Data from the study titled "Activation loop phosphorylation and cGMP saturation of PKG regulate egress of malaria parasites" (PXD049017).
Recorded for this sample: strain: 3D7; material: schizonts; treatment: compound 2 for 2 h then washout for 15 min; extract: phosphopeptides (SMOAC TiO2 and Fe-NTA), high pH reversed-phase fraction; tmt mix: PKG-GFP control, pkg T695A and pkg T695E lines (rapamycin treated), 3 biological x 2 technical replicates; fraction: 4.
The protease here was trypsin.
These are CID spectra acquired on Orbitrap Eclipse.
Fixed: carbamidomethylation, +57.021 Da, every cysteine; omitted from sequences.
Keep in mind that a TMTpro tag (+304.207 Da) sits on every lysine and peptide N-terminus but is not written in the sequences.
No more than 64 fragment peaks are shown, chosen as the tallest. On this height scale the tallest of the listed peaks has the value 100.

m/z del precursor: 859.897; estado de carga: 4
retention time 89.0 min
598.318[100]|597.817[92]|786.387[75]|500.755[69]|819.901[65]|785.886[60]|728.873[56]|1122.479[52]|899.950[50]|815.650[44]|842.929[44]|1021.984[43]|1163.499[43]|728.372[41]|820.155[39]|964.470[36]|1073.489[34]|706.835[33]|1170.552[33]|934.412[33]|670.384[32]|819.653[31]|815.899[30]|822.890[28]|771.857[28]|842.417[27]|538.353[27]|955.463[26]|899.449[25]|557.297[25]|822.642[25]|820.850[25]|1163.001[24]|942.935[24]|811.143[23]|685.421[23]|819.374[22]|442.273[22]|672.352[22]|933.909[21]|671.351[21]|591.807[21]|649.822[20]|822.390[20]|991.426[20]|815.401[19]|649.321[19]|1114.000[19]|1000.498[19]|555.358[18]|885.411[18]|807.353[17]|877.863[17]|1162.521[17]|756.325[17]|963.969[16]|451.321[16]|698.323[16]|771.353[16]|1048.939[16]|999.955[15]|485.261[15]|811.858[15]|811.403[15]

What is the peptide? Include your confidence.
HIDTNDLS[+79.9663]DDENLDNFPQHM[+15.9949]FSK 0.99

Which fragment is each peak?
mz,ion
451.32,y1
538.35,y2
685.42,y3
485.26,y5 2+
597.82,y7 2+
671.35,y8 2+
728.37,y9 2+
785.89,y10 2+
899.45,y12 2+
963.97,y13 2+
442.27,b1
555.36,b2
670.38,b3
1000.50,b6
500.76,b6 2+
557.30,b7 2+
933.91,b13 2+
991.43,b14 2+
955.46,y13-NH3 2+
591.81,b8-H3PO4 2+
649.32,b9-H3PO4 2+
706.84,b10-H3PO4 2+
771.35,b11-H3PO4 2+
598.32,y7 2+ isotope
649.82,b9-H3PO4 2+ isotope
728.87,y9 2+ isotope
771.86,b11-H3PO4 2+ isotope
786.39,y10 2+ isotope
899.95,y12 2+ isotope
934.41,b13 2+ isotope
964.47,y13 2+ isotope

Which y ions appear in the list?
y1, y2, y3, y5, y7, y8, y9, y10, y12 and y13.